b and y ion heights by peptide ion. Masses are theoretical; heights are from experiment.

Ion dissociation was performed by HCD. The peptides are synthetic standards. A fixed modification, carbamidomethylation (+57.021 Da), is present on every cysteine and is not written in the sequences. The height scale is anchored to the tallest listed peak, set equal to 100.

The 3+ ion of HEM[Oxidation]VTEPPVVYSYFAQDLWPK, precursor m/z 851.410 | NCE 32
[
147.11|25.2 (y1)
244.17|100.0 (y2)
267.11|7.5 (b2)
420.68|36.6 (b7 2+)
430.24|29.1 (y3)
469.21|33.0 (b8 2+)
518.74|19.4 (b9 2+)
568.28|21.4 (b10 2+)
614.26|16.1 (b5)
658.36|14.3 (y5)
743.30|97.9 (b6)
786.41|15.6 (y6)
840.36|19.7 (b7)
848.39|6.9 (b14 2+)
857.45|30.3 (y7)
905.46|9.7 (y15 2+)
1004.52|31.8 (y8)
1036.48|53.7 (b9)
1135.55|23.8 (b10)
1167.58|10.3 (y9)
1254.62|10.3 (y10)
1298.61|8.0 (b11)
1417.68|6.8 (y11)
]

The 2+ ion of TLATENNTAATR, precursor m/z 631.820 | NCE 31
[
175.12|11.8 (y1)
215.14|72.9 (b2)
276.17|12.8 (y2)
286.18|24.5 (b3)
347.20|10.3 (y3)
418.24|11.1 (y4)
519.29|13.7 (y5)
633.33|16.9 (y6)
747.37|50.0 (y7)
876.42|42.3 (y8)
977.46|63.2 (y9)
1048.50|100.0 (y10)
]

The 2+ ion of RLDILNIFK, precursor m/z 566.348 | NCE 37
[
147.11|24.7 (y1)
261.16|0.7 (y4 2+)
270.19|1.6 (b2)
294.18|29.1 (y2)
306.20|2.3 (b5 2+)
363.22|1.4 (b6 2+)
385.22|17.2 (b3)
407.27|2.7 (y3)
419.76|0.5 (b7 2+)
498.30|26.0 (b4)
521.31|1.7 (y4)
611.39|25.3 (b5)
634.39|0.8 (y5)
725.43|100.0 (b6)
747.48|0.9 (y6)
838.51|27.3 (b7)
862.50|0.5 (y7)
975.59|0.4 (y8)
985.58|7.5 (b8)
]

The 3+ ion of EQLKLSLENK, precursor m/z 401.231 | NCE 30
[
147.11|32.7 (y1)
252.14|11.8 (y4 2+)
258.11|9.7 (b2)
261.16|96.7 (y2)
295.66|1.5 (y5 2+)
390.20|62.7 (y3)
416.25|44.6 (y7 2+)
472.79|11.8 (y8 2+)
503.28|68.9 (y4)
590.31|100.0 (y5)
703.40|77.1 (y6)
831.49|9.6 (y7)
]